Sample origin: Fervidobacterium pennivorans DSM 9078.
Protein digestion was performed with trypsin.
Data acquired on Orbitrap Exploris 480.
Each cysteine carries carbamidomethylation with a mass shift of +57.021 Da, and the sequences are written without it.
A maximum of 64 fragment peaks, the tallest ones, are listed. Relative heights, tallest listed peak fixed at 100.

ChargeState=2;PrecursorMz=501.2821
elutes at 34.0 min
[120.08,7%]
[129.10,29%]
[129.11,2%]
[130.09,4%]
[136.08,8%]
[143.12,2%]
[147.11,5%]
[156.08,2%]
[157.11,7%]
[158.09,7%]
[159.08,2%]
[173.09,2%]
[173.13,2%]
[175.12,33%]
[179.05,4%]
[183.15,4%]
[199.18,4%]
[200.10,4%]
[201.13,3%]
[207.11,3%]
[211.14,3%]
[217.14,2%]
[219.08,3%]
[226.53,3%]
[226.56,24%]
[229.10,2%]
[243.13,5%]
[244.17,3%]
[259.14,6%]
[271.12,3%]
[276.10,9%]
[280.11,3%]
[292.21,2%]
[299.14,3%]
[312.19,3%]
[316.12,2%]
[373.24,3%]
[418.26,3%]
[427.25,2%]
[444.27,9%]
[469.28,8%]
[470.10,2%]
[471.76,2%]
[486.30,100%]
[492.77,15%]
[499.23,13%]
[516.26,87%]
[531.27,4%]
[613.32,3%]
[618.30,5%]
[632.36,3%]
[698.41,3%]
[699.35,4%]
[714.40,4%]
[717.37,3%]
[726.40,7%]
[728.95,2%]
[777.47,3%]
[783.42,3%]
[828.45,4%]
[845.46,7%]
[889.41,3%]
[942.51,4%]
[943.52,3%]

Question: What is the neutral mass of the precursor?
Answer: Taking the proton mass 1.00728 off the m/z and then multiplying by 2 gives 1000.550 Da.

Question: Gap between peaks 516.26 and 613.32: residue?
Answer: The interval measures 97.06 and matches proline (P), residue mass 97.05.

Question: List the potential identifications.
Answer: RMIDPLTR
Probability: 99%
Alternative assignments: none found

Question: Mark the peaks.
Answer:
ion	m/z
y4	486.30
b4	516.26
y1	175.12
parent-NH3++	492.77
b4-NH3	499.23
y4-NH3	469.28
y7	845.46
y1-H2O	157.11
b6	726.40
y1-NH3	158.09
y2-NH3	259.14
internal-PL-CO	183.15
y6	714.40
internal-PL	211.14
b5	613.32
b2-NH3	271.12
internal-PLT	312.19
a3	373.24
a1	129.11